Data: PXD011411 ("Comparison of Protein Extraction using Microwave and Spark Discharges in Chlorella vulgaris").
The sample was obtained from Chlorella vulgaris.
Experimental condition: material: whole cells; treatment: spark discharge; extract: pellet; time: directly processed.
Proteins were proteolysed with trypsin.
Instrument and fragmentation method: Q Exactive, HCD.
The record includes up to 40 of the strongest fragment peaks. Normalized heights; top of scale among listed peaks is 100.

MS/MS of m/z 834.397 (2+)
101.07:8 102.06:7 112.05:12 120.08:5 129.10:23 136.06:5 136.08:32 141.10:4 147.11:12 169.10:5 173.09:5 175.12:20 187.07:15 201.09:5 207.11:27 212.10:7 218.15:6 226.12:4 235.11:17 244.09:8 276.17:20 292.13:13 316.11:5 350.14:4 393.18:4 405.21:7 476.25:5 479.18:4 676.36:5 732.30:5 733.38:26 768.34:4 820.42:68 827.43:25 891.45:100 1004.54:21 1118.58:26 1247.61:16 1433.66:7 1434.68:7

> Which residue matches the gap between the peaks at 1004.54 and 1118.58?
Measured gap 114.04 versus residue mass 114.04: a match to asparagine (N).

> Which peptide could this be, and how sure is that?
1) AYGEENLASGSLAETR | almost certain, 99%

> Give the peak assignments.
891.45: y(9)
820.42: y(8)
136.08: immonium Y
207.11: a(2)
1118.58: y(11)
733.38: y(7)
1004.54: y(10)
175.12: y(1)
276.17: y(2)
235.11: b(2)
1247.61: y(12)
187.07: internal GE
292.13: b(3)
244.09: internal EN
405.21: y(3)
102.06: immonium E
676.36: y(6)
476.25: y(4)
201.09: internal AE
173.09: internal AE-CO
316.11: internal GEE
479.18: internal YGEE
350.14: internal YGE